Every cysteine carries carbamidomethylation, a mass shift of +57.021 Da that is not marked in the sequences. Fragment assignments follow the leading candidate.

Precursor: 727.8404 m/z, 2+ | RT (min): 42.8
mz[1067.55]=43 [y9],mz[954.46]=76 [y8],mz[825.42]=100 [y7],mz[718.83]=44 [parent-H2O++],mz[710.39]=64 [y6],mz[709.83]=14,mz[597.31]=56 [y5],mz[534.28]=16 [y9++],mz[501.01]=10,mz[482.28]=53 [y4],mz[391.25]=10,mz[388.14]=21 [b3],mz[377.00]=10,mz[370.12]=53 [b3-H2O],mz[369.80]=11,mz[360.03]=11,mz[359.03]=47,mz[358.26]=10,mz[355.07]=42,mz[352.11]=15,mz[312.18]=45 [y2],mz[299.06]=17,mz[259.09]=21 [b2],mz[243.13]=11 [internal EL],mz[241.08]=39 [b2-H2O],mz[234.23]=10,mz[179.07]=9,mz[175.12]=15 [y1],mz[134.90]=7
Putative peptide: Q[Deamidated]EELEDLDAVHR - 99%
Intensity explained: 75%; Observed mass: 1453.666 Da

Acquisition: Material from Homo sapiens was analysed. Protein digestion was performed with trypsin. Frag. method: HCD.